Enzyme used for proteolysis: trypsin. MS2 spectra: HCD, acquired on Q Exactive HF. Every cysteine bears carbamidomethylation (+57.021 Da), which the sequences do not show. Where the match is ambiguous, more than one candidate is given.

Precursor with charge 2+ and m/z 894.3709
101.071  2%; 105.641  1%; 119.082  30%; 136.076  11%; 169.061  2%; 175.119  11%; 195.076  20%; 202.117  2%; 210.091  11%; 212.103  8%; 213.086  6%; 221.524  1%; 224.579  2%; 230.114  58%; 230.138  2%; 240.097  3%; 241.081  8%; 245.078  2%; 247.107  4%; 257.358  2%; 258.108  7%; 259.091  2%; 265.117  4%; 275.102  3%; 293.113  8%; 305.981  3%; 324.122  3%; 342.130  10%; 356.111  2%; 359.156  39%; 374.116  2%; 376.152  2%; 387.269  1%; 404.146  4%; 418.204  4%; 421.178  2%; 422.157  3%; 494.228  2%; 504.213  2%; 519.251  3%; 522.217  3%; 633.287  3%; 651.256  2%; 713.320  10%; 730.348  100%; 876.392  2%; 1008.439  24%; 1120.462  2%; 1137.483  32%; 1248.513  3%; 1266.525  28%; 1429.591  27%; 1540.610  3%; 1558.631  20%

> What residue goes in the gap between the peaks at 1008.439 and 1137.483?
The interval measures 129.044 and matches glutamate (E), residue mass 129.043.

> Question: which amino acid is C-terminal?
That is arginine (R).

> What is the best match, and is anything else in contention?
TQEYEEDYPNTNER (confidence 99%)

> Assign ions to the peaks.
175.119 y1, 418.204 y3, 519.251 y4, 730.348 y6, 1008.439 y8, 1137.483 y9, 1266.525 y10, 1429.591 y11, 1558.631 y12, 230.114 b2, 359.156 b3, 522.217 b4, 651.256 b5, 713.320 y6-NH3, 876.392 y7-NH3, 1120.462 y9-NH3, 1248.513 y10-H2O, 1540.610 y12-H2O, 212.103 b2-H2O, 213.086 b2-NH3, 342.130 b3-NH3, 504.213 b4-H2O, 202.117 a2, 494.228 a4, 240.097 QE-H2O internal, 241.081 EE-H2O internal, 245.078 ED internal, 258.108 QE internal, 259.091 EE internal, 265.117 EY-CO internal, 275.102 EY-H2O internal, 293.113 EY internal, 376.152 DYP internal, 404.146 EYE-H2O internal, 422.157 EYE internal, 101.071 imm Q, 136.076 imm Y

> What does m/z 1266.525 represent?
The signal at m/z 1266.525 is annotated y10: the last 10 residues (EEDYPNTNER), charge 1+.

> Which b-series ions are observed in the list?
b2, b3, b4 and b5.

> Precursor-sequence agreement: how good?
The theoretical m/z is 894.3714, which gives an error of -0.5 ppm.